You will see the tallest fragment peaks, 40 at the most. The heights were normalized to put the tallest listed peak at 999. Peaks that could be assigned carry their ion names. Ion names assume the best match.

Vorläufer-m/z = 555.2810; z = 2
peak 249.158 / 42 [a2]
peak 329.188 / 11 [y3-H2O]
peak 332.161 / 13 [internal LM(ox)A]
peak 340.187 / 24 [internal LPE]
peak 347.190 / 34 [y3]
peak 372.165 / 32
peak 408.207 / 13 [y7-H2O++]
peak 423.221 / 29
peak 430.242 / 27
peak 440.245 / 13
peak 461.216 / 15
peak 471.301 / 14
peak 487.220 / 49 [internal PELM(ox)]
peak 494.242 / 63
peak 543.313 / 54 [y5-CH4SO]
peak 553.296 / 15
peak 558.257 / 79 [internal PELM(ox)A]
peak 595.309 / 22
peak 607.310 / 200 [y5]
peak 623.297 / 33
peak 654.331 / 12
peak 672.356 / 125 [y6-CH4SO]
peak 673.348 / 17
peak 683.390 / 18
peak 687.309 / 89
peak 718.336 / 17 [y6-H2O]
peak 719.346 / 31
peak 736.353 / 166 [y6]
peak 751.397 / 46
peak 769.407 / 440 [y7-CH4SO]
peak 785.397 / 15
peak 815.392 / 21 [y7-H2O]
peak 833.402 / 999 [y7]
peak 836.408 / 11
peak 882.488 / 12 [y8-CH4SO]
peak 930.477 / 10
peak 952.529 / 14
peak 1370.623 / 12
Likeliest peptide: YLPELM(ox)AEK
Probability: 99%
Mass error: -0.0 ppm
Explained intensity: 81%
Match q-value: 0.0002
Stretches of unproven order: Y1-L2, L5-M6, A7-K9

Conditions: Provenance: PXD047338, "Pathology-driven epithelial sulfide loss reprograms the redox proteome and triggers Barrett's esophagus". The sample material stems from Homo sapiens. Biopsies lysed in HEN buffer with NBF-Cl; persulfidated proteins enriched (dimedone-based switch) or total proteome after methanol/chloroform precipitation; trypsin digestion, HLB desalting; nanoLC C18 gradient, timsTOF Pro 2 PASEF DDA; PEAKS Online. Sample conditions: material: esophageal biopsy. Peptides were generated by digestion with trypsin. The instrument was timsTOF Pro 2.